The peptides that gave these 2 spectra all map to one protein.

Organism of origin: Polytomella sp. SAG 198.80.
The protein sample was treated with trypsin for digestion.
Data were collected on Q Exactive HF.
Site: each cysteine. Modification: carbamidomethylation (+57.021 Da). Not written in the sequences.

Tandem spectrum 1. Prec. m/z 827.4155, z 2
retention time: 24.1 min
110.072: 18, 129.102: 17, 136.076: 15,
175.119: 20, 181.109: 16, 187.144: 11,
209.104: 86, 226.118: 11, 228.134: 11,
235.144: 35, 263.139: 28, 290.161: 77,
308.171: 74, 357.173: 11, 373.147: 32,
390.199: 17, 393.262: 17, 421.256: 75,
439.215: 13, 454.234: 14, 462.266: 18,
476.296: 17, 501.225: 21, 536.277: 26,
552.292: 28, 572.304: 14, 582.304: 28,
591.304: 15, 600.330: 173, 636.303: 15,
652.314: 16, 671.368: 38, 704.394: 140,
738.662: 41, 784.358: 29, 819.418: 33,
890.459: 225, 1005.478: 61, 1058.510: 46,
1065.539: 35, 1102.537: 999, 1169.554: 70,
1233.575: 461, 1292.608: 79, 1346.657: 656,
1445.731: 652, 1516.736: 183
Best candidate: HAVIMPDADIESTVR
Confidence in the match: 99%
Competing matches: none close
Identified fragments:
110.072: 18 "imm. H", 129.102: 17 "none", 136.076: 15 "none",
175.119: 20 "y1", 181.109: 16 "a2", 187.144: 11 "none",
209.104: 86 "b2", 226.118: 11 "none", 228.134: 11 "none",
235.144: 35 "none", 263.139: 28 "none", 290.161: 77 "b3-H2O",
308.171: 74 "b3", 357.173: 11 "none", 373.147: 32 "none",
390.199: 17 "none", 393.262: 17 "a4", 421.256: 75 "b4",
439.215: 13 "none", 454.234: 14 "none", 462.266: 18 "y4",
476.296: 17 "none", 501.225: 21 "none", 536.277: 26 "none",
552.292: 28 "b5", 572.304: 14 "none", 582.304: 28 "none",
591.304: 15 "y5", 600.330: 173 "none", 636.303: 15 "none",
652.314: 16 "none", 671.368: 38 "none", 704.394: 140 "y6",
738.662: 41 "none", 784.358: 29 "none", 819.418: 33 "y7",
890.459: 225 "y8", 1005.478: 61 "y9", 1058.510: 46 "none",
1065.539: 35 "none", 1102.537: 999 "y10", 1169.554: 70 "none",
1233.575: 461 "y11", 1292.608: 79 "none", 1346.657: 656 "y12",
1445.731: 652 "y13", 1516.736: 183 "none"

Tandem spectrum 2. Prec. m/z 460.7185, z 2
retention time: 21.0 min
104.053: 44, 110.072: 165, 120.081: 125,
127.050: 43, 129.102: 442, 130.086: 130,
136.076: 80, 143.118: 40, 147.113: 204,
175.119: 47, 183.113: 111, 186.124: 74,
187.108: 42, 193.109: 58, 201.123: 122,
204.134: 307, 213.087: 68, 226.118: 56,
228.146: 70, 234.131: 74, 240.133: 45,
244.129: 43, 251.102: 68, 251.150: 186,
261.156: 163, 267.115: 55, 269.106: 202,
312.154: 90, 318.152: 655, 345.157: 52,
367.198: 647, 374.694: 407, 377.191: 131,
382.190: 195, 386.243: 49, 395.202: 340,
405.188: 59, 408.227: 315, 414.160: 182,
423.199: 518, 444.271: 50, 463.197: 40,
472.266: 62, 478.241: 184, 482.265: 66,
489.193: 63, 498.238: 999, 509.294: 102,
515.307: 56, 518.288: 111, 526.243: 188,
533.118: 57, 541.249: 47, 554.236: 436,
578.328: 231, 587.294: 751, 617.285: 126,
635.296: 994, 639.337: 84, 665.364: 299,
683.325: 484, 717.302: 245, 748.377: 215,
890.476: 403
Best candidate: GDLHMYGK
Confidence in the match: 99%
Competing matches: none close
Identified fragments:
104.053: 44 "imm. M", 110.072: 165 "imm. H", 120.081: 125 "none",
127.050: 43 "none", 129.102: 442 "y1-H2O", 130.086: 130 "y1-NH3",
136.076: 80 "imm. Y", 143.118: 40 "none", 147.113: 204 "y1",
175.119: 47 "none", 183.113: 111 "none", 186.124: 74 "y2-H2O",
187.108: 42 "y2-NH3", 193.109: 58 "none", 201.123: 122 "none",
204.134: 307 "y2", 213.087: 68 "none", 226.118: 56 "none",
228.146: 70 "none", 234.131: 74 "none", 240.133: 45 "none",
244.129: 43 "none", 251.102: 68 "none", 251.150: 186 "internal-LH",
261.156: 163 "none", 267.115: 55 "none", 269.106: 202 "internal-HM",
312.154: 90 "none", 318.152: 655 "y5 2+", 345.157: 52 "none",
367.198: 647 "y3", 374.694: 407 "y6 2+", 377.191: 131 "none",
382.190: 195 "internal-LHM", 386.243: 49 "none", 395.202: 340 "a4",
405.188: 59 "b4-H2O", 408.227: 315 "none", 414.160: 182 "none",
423.199: 518 "b4", 444.271: 50 "none", 463.197: 40 "none",
472.266: 62 "none", 478.241: 184 "none", 482.265: 66 "none",
489.193: 63 "internal-HMYG", 498.238: 999 "y4", 509.294: 102 "none",
515.307: 56 "none", 518.288: 111 "none", 526.243: 188 "a5",
533.118: 57 "none", 541.249: 47 "none", 554.236: 436 "b5",
578.328: 231 "none", 587.294: 751 "none", 617.285: 126 "none",
635.296: 994 "y5", 639.337: 84 "none", 665.364: 299 "none",
683.325: 484 "none", 717.302: 245 "b6", 748.377: 215 "y6",
890.476: 403 "none"

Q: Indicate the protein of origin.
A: methylmalonate-semialdehyde dehydrogenase (CoA acylating) (PPAR00522_LOCUS416, A0A7S0UIT6, Polytomella parva).

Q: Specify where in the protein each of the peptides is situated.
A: HAVIMPDADIESTVR (298-312), GDLHMYGK (506-513).

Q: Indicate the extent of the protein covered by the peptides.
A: 23 of 574 amino acid residues (4%).